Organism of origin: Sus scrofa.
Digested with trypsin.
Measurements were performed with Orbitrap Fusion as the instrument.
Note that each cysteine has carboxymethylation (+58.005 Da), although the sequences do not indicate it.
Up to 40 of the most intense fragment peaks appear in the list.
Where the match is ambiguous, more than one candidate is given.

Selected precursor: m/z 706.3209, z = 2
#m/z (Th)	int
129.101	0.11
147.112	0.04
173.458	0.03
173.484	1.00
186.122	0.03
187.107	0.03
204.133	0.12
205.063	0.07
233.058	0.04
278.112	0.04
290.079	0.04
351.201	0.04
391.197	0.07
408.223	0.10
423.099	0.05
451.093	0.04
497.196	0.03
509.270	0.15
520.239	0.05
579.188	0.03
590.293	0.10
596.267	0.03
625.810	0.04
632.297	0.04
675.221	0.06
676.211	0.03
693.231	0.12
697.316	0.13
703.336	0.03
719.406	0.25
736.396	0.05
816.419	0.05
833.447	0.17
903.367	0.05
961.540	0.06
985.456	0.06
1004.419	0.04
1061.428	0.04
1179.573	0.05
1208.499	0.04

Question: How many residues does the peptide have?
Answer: 13 amino acid residues.

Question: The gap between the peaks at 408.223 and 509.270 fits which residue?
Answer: The match is threonine (T): gap 101.047, residue mass 101.048.

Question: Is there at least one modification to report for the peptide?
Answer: No reportable modification.

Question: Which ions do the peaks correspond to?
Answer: 147.112 -> y1, 204.133 -> y2, 351.201 -> y3, 408.223 -> y4, 509.270 -> y5, 719.406 -> y7, 833.447 -> y8, 961.540 -> y9, 1179.573 -> y11, 590.293 -> y11++, 625.810 -> y12++, 233.058 -> b2, 290.079 -> b3, 451.093 -> b4, 579.188 -> b5, 693.231 -> b6, 903.367 -> b8, 1004.419 -> b9, 1061.428 -> b10, 1208.499 -> b11, 129.101 -> y1-H2O, 186.122 -> y2-H2O, 187.107 -> y2-NH3, 391.197 -> y4-NH3, 816.419 -> y8-NH3, 675.221 -> b6-H2O, 205.063 -> a2, 423.099 -> a4, 697.316 -> precursor-H2O++

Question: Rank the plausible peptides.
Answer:
1) CAGCKNPITGFGK 99%

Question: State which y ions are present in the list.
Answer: y1, y2, y3, y4, y5, y7, y8, y9, y11 and y12.

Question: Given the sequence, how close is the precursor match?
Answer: The calculated m/z comes out at 706.3209, for an error of +0.1 ppm.